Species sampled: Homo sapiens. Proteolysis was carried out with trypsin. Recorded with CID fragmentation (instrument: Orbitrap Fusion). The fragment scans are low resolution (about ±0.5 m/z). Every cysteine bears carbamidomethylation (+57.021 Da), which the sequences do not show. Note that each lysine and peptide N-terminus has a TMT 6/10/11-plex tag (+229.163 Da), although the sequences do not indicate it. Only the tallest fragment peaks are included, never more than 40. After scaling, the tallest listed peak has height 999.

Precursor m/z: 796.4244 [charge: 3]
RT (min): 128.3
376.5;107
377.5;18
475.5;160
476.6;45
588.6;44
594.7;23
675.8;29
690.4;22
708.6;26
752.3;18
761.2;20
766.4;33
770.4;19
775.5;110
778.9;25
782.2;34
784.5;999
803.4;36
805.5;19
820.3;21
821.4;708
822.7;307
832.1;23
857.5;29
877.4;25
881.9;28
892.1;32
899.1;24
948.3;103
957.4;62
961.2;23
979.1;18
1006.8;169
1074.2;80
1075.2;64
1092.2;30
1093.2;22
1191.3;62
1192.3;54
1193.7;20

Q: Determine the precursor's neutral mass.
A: Neutral mass: 2386.251 Da; formula: (m/z − 1.00728) × 3.

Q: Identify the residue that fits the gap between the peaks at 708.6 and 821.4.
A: Gap 112.8: leucine or isoleucine (L/I), residue mass 113.1.

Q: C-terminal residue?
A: Residue: lysine (K).

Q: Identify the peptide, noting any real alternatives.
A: YLDSIPPGQYM[+15.9949]DSSLVK
Estimated confidence: 0.99

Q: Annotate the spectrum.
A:
- y1+, 376.5
- y1+ 13C, 377.5
- y2+, 475.5
- y2+ 13C, 476.6
- y3+, 588.6
- y8++, 594.7
- b4+, 708.6
- b5+, 821.4
- b15-H2O++, 948.3
- b16++, 1006.8

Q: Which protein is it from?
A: Cyclin-dependent kinase 1 (CDK1, P06493), residues 90 to 106.

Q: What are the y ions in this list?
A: y1, y2, y3 and y8.

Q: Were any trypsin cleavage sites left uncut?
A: Zero.

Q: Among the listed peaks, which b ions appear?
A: b4, b5 and b16.